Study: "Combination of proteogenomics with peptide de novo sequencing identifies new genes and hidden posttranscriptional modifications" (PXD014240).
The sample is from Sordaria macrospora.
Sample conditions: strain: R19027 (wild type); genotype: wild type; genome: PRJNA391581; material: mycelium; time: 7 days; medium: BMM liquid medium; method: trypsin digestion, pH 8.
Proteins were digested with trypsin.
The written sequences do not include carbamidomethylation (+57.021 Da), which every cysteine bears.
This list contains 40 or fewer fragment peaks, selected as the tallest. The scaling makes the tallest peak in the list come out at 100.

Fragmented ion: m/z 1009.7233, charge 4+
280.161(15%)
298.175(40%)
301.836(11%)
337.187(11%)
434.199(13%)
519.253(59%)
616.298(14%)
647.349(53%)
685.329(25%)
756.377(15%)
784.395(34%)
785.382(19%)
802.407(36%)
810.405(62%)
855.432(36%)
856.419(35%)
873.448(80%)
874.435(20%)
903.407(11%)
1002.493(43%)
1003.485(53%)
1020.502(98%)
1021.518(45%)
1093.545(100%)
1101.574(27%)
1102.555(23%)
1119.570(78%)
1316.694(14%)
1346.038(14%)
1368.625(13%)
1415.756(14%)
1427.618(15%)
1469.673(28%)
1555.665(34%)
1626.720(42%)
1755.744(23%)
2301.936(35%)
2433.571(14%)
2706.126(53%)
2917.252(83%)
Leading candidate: VGYNPATVAFVPISGFNGDNM(+15.99)LEASTNCPWYKGWEK
P(correct): 90%
Could also be: -
PTMs: oxidation on M21
Formula: C183H263N45O55S2
Calculated mass: 4034.8608 Da
Error: +0.8 ppm
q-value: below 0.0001
Protein match: Elongation factor 1-alpha (TEF, Q09069)
Protein positions: 180-215
Protein's organism: Sordaria macrospora
Neutral mass: 4034.864 Da
Order taken from the database: V1-N4, P5-V8, P12-N17, G18-L22, S25-C28, P29-W30, G33-K36
Marked peaks:
y4	519.253
y5	647.349
y6	810.405
y8	1093.545
y12	1555.665
y13	1626.720
y14	1755.744
y19	2301.936
y25	2917.252
b4	434.199
b8	802.407
b9	873.448
b10	1020.502
b11	1119.570
b7-H2O	685.329
b8-H2O	784.395
b8-NH3	785.382
b9-H2O	855.432
b9-NH3	856.419
b10-H2O	1002.493
b10-NH3	1003.485
b11-H2O	1101.574
b11-NH3	1102.555
int PIS-H2O	280.161
int PIS	298.175